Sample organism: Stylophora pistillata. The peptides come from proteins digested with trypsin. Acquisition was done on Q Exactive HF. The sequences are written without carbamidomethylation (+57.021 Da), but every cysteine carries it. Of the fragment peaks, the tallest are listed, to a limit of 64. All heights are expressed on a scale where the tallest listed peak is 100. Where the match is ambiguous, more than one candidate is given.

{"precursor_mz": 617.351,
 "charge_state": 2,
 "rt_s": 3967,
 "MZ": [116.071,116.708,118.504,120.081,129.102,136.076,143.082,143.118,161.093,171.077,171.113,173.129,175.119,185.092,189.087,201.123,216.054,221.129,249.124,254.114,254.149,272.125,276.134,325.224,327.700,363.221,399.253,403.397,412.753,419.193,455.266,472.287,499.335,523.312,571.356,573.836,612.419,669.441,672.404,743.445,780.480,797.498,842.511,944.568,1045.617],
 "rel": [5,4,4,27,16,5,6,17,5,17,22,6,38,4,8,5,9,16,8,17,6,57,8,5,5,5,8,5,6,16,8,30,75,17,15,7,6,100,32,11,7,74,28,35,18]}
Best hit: STTFQGLPVKR [0.99]
Modified residues: none; Cleavages seen: 8 of 10; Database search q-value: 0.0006; Species: Stylophora pistillata; Peptide ends: one end was not made by the enzyme; Order taken from the database: P8-K10
Fragment ions: imm(F) 120.081, int GL-CO 143.118, a2 161.093, b2-H2O 171.077, int GL 171.113, y1 175.119, b2 189.087, int TF-CO 221.129, int TF 249.124, b3-H2O 272.125, int FQ 276.134, int PVK 325.224, y7++ 399.253, b4-H2O 419.193, y4 499.335, y9++ 523.312, y10++ 573.836, y5 612.419, y6 669.441, y7-NH3 780.480, y7 797.498, y8 944.568, y9 1045.617